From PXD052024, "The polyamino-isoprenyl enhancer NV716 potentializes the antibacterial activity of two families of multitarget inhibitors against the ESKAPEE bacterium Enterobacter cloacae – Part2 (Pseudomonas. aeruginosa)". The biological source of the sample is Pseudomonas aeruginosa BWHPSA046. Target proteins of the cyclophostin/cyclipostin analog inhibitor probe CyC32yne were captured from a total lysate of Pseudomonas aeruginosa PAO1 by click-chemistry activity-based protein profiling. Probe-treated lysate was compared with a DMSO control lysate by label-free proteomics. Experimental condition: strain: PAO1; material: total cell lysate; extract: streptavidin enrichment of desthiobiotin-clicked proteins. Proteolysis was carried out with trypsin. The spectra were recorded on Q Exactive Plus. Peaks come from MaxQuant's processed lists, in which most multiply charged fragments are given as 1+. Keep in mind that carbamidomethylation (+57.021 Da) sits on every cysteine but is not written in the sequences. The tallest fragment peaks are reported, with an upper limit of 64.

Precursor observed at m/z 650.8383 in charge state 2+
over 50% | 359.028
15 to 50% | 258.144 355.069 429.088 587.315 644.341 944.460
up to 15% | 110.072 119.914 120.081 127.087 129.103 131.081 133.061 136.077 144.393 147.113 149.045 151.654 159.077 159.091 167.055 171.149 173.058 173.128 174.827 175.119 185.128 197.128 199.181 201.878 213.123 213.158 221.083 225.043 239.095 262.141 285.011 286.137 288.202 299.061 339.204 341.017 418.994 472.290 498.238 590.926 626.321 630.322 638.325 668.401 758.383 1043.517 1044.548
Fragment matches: y7 (944.460); b3 (258.144); y5 (644.341); y8 (1043.517); b2 (159.077); y6 (758.383); a2 (131.081); y1-H2O (129.103); imm(W) (159.091); y1 (147.113); PWVD internal (498.238); y2 (262.141); y5-H2O (626.321); b4-H2O (339.204)
Possible identities:
1. SAVVWNPWVDK (confidence 0.99)
Mods: none
Molecular formula: C62H89N15O16
Precursor mass error: +0.7 ppm
Matched intensity: 25%
Cleavages seen: 7 of 10
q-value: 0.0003
Measured neutral mass: 1299.662 Da
Residues whose order the peaks leave open: S1-A2, P7-V9